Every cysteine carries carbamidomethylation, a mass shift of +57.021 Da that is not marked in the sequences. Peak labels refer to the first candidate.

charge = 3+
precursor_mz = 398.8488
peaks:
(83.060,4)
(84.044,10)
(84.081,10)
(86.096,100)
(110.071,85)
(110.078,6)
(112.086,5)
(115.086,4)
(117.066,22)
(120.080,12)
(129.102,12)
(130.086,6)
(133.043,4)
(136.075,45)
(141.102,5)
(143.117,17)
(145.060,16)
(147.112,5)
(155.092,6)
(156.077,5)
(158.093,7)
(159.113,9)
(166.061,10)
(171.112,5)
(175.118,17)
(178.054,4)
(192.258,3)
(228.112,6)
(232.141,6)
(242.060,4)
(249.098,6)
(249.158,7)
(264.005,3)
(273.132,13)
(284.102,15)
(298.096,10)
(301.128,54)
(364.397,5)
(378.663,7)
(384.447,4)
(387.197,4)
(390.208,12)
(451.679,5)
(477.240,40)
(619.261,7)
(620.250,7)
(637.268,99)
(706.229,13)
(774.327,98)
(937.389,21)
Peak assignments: 86.096 = imm(L/I), 110.071 = imm(H), 112.086 = imm(R-NH3), 117.066 = a(2)+, 133.043 = imm(C(cam)), 136.075 = imm(Y), 143.117 = GI-CO internal, 145.060 = b(2)+, 158.093 = y(1)-NH3+, 171.112 = GI internal, 175.118 = y(1)+, 232.141 = y(2)+, 273.132 = YH-CO internal, 298.096 = HC internal, 301.128 = YH internal, 378.663 = y(7)-H2O++, 390.208 = y(4)+, 477.240 = y(5)+, 619.261 = y(6)-H2O+, 620.250 = y(6)-NH3+, 637.268 = y(6)+, 774.327 = y(7)+, 937.389 = y(8)+
Rank 1: SGIYHCSGTGR
Confidence: secure, 99%
Next best: none
Share of listed intensity explained: 79% | Cleavages seen: 8 of 10 | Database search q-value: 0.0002 | Source protein: High affinity immunoglobulin gamma Fc receptor I (Fcgr1, P26151) | Position in protein: 172-182 | Organism: Mus musculus | Precursor neutral mass: 1193.525 Da | Stretches of unproven order: S1-G2, G8-T9

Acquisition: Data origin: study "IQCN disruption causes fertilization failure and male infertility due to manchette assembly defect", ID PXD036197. The sample was taken from Mus musculus. Conditions of this sample: strain: C57BL/6J; material: testis; time: 8 weeks of age; extract: calmodulin immunoprecipitation eluate. Cleavage enzyme: trypsin. Instrument for these spectra: Q Exactive HF. Fragment m/z values are singly charged equivalents where a charge could be assigned, and as recorded otherwise.